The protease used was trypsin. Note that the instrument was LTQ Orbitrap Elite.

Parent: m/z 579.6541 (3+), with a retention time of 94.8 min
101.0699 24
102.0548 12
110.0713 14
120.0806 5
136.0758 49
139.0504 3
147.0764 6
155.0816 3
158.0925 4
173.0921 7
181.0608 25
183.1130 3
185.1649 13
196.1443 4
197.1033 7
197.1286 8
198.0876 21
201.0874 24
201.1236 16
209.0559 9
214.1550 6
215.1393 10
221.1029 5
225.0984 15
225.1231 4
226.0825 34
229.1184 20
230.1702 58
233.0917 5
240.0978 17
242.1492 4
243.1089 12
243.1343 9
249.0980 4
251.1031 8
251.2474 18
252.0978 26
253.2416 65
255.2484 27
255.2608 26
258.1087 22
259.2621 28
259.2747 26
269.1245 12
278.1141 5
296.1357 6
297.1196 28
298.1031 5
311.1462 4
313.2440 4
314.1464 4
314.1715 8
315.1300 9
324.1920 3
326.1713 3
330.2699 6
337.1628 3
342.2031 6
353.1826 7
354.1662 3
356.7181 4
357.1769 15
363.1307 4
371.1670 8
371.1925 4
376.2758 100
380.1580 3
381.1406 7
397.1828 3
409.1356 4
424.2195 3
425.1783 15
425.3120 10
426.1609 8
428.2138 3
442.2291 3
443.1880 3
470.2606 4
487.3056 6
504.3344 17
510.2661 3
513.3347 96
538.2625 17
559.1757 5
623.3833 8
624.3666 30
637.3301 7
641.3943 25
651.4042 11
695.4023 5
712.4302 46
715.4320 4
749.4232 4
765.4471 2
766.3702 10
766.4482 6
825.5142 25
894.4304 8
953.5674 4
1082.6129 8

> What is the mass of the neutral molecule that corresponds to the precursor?
1735.940 Da, where the mass equals 3 times (m/z − 1.00728).

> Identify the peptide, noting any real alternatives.
QNAELVEQLAQHK[+229.1629] [99%]

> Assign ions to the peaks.
y1 = 376.2758, y2 = 513.3347, y3 = 641.3943, y4 = 712.4302, y4 2+ = 356.7181, y5 = 825.5142, y6 = 953.5674, y7 = 1082.6129, b2 = 243.1089, b3 = 314.1464, b4 = 443.1880, y3-H2O = 623.3833, y3-NH3 = 624.3666, y4-NH3 = 695.4023, b2-H2O = 225.0984, b2-NH3 = 226.0825, b3-H2O = 296.1357, b3-NH3 = 297.1196, b4-H2O = 425.1783, b4-NH3 = 426.1609, b5-H2O = 538.2625, b6-H2O = 637.3301, b7-H2O = 766.3702, b8-H2O = 894.4304, a1 = 101.0699, int(AE-CO) = 173.0921, int(AE) = 201.0874, int(VE-CO) = 201.1236, int(QL-CO) = 214.1550, int(EL-CO) = 215.1393, int(EL-H2O) = 225.1231, int(VE) = 229.1184, int(EQ-H2O) = 240.0978, int(QL) = 242.1492, int(EL) = 243.1343, int(EQ) = 258.1087, int(AEL) = 314.1715, int(NAE) = 315.1300, int(ELV-H2O) = 324.1920, int(AQH) = 337.1628, int(ELV) = 342.2031, int(EQL-H2O) = 353.1826, int(VEQ) = 357.1769, int(EQL) = 371.1925, int(NAEL) = 428.2138, int(EQLA) = 442.2291, int(LVEQ) = 470.2606, imm(E) = 102.0548, imm(H) = 110.0713, cleaved tag = 230.1702

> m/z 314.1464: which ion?
That's b3 at m/z 314.1464, in other words the first 3 residues (QNA), charge 1+.

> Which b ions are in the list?
b2, b3 and b4.